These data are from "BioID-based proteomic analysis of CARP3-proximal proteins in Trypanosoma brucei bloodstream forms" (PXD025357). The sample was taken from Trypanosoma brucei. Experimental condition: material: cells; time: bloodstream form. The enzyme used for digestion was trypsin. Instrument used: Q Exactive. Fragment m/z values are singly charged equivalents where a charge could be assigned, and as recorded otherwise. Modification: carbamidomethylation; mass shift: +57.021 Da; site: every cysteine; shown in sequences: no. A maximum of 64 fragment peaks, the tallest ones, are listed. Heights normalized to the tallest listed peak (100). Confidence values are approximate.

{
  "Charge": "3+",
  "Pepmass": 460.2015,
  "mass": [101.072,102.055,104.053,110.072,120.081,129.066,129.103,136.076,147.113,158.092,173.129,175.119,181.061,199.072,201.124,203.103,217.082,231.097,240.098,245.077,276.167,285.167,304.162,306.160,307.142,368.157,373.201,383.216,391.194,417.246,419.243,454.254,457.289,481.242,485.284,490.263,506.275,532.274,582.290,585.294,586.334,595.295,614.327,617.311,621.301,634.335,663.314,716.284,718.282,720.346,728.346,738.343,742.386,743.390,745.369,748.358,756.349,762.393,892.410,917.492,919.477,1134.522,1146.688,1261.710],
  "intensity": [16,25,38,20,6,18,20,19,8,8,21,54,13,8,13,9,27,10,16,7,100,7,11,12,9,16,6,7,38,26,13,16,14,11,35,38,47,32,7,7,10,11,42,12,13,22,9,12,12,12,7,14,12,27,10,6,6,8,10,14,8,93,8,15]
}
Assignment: DEGREEMDIER
Chance of being right: 0.99
Other candidates: nothing close
Mods: none
Monoisotopic mass: 1377.5831 Da
Precursor mass error: -0.3 ppm
Share of listed intensity explained: 28%
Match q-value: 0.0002
From protein: Syntaxin, putative (Tb09.211.3920, Q38DB7)
Taxon: Trypanosoma brucei
Order not fixed by the main ion series: D1-E2, G3-E6
Assigned peaks: {"imm. E": 102.055, "imm. M": 104.053, "y_1-17": 158.092, "y_1": 175.119, "a_2": 217.082, "b_2": 245.077, "y_2": 304.162, "y_3": 417.246, "y_4": 532.274, "y_5": 663.314, "b_6": 716.284, "y_9": 1134.522}